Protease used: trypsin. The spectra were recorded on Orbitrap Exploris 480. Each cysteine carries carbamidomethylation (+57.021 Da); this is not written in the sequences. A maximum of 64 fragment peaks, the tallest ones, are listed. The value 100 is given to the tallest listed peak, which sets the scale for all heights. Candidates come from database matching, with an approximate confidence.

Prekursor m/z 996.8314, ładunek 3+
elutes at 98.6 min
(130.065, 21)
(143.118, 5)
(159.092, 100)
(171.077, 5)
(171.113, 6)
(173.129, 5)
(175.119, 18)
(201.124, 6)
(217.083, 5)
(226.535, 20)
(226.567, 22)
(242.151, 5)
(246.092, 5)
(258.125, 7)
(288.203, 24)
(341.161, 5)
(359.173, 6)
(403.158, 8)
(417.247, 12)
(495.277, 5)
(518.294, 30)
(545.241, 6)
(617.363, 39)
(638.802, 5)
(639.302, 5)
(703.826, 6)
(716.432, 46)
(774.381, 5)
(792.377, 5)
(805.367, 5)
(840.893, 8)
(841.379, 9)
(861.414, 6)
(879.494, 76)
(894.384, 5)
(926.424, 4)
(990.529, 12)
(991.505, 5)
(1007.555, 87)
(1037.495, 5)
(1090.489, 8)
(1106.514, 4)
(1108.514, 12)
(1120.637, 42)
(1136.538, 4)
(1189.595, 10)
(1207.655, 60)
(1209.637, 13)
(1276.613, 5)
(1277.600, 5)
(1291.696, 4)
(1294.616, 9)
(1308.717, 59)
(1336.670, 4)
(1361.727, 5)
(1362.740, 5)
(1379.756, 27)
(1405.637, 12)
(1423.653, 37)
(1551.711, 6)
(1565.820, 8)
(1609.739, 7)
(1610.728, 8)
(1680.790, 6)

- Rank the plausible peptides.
  GLMNEPHDLTVSEWATSLQYVVTELR (confidence 99%)

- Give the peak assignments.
  y1 175.119
y2 288.203
y3 417.247
y4 518.294
y5 617.363
y6 716.432
y7 879.494
y8 1007.555
y9 1120.637
y11 1308.717
y12 1379.756
y13 1565.820
y17²⁺ 991.505
b2 171.113
b5 545.241
b8 894.384
b10 1108.514
b12 1294.616
b13 1423.653
b14 1609.739
b14²⁺ 805.367
b15 1680.790
b15²⁺ 840.893
y8-NH3 990.529
y8-H2O²⁺ 495.277
y11-NH3 1291.696
y12-NH3 1362.740
b10-H2O 1090.489
b12-H2O 1276.613
b12-NH3 1277.600
b12-H2O²⁺ 638.802
b12-NH3²⁺ 639.302
b13-H2O 1405.637
b13-NH3²⁺ 703.826
b17-NH3²⁺ 926.424
a2 143.118
internal-TV-CO 173.129
internal-TV 201.124
internal-SE 217.083
internal-LQ 242.151
internal-MN 246.092
internal-WA 258.125
internal-LMN 359.173
immonium W 159.092